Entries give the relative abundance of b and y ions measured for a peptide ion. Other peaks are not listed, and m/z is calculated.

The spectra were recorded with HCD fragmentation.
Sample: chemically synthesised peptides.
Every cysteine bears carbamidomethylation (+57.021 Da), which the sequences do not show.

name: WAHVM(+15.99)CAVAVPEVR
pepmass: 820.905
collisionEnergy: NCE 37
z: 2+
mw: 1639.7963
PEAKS
175.119 31% [y1]
274.187 56% [y2]
395.183 100% [b3]
494.251 14% [b4]
500.283 45% [y4]
599.351 12% [y5]
670.388 22% [y6]
692.347 4% [y12^2]
769.457 17% [y7]
840.494 22% [y8]
1000.524 50% [y9]
1147.560 13% [y10]
//

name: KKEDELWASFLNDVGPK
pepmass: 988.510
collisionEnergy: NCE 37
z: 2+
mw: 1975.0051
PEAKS
147.113 22% [y1]
244.166 63% [y2]
257.197 17% [b2]
301.187 100% [y3]
386.240 9% [b3]
400.255 72% [y4]
515.282 26% [y5]
629.325 33% [y6]
630.309 16% [b5]
742.409 13% [y7]
743.393 27% [b6]
889.478 17% [y8]
929.473 21% [b7]
976.510 35% [y9]
1000.510 12% [b8]
1047.547 46% [y10]
1087.542 10% [b9]
1233.626 39% [y11]
1234.610 20% [b10]
1346.710 8% [y12]
1347.694 10% [b11]
//

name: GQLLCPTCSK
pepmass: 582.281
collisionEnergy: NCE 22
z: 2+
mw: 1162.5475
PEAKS
147.113 2% [y1]
186.087 70% [b2]
234.145 4% [y2]
299.171 77% [b3]
376.657 6% [y6^2]
394.175 4% [y3]
412.255 27% [b4]
433.199 4% [y7^2]
489.741 28% [y8^2]
495.223 2% [y4]
553.770 2% [y9^2]
572.286 19% [b5]
592.276 73% [y5]
669.339 1% [b6]
752.307 100% [y6]
770.387 1% [b7]
865.391 64% [y7]
930.417 2% [b8]
978.475 42% [y8]
1017.449 1% [b9]
//

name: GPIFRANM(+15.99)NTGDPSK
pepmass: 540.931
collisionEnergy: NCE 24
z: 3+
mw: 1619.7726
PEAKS
147.113 8% [y1]
155.081 41% [b2]
268.166 19% [b3]
302.650 3% [y6^2]
331.198 52% [y3]
415.234 3% [b4]
452.229 7% [b8^2]
490.211 3% [y9^2]
503.246 23% [y5]
509.250 14% [b9^2]
559.774 13% [b10^2]
603.780 15% [y11^2]
604.294 22% [y6]
645.798 26% [b12^2]
677.314 100% [y12^2]
718.337 16% [y7]
733.856 78% [y13^2]
756.415 9% [b7]
//

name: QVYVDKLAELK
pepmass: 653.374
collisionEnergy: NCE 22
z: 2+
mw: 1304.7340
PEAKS
147.113 24% [y1]
228.134 69% [b2]
260.197 84% [y2]
389.239 6% [y3]
391.198 21% [b3]
458.279 4% [y8^2]
460.277 12% [y4]
490.266 9% [b4]
523.779 1% [b9^2]
539.811 47% [y9^2]
573.361 11% [y5]
580.322 9% [b10^2]
589.345 17% [y10^2]
605.293 12% [b5]
701.456 28% [y6]
733.388 2% [b6]
816.483 35% [y7]
846.472 4% [b7]
915.551 28% [y8]
917.509 4% [b8]
1046.552 27% [b9]
1078.614 100% [y9]
1159.636 8% [b10]
//

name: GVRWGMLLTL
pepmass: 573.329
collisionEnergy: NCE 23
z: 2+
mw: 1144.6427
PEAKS
132.102 12% [y1]
233.150 80% [y2]
346.234 10% [y3]
457.257 9% [b8^2]
499.278 9% [b4]
507.781 50% [b9^2]
687.340 10% [b6]
800.424 35% [b7]
913.508 100% [b8]
1014.555 20% [b9]
//